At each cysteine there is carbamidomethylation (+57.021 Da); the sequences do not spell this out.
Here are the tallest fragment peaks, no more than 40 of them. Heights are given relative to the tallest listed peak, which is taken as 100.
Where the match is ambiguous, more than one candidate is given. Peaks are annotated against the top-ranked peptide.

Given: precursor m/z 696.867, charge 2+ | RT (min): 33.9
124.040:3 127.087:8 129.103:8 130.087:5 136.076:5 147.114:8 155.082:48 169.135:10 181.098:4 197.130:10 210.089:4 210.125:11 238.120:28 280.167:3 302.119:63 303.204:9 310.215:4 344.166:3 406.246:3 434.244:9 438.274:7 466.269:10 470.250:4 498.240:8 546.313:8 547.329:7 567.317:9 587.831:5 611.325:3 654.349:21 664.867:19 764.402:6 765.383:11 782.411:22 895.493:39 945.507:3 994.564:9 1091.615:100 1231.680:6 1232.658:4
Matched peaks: 147.11 is y1+ +K | 303.20 is y3+ +GV | 466.27 is y4+ +Y | 567.32 is y5+ +T | 654.35 is y6+ +S | 782.41 is y7+ +Q | 895.49 is y8+ +I | 994.56 is y9+ +V | 1091.62 is y10+ +P | 546.31 is y10++ | 155.08 is b2+ +PG | 302.12 is b3+ +M[+15.9949] | 498.24 is b5+ +PV | 611.33 is b6+ +I | 129.10 is y1-H2O+ | 130.09 is y1-NH3+ | 764.40 is y7-H2O+ | 765.38 is y7-NH3+ | 1231.68 is y12-CH4SO+ | 238.12 is b3-CH4SO+ | 434.24 is b5-CH4SO+ | 547.33 is b6-CH4SO+ | 127.09 is a2+ | 470.25 is a5+ | 664.87 is precursor-CH4SO++ | 169.14 is internal PV-CO | 197.13 is internal PV | 310.22 is internal PVI | 344.17 is internal M[+15.9949]PV | 438.27 is internal PVIQ | 136.08 is Y immonium
Candidate: PGM[+15.9949]PVIQSTYGVK
Est. probability: 0.99
Could also be: none found
Modified residues: oxidation on M3 | Formula: C62H101N15O19S | Bonds covered: 10 of 12 | Neutral mass: 1391.719 Da | Order not fixed by the main ion series: P1-G2, G11-V12

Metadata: Sample source (organism): Homo sapiens. Which fragmentation method? HCD.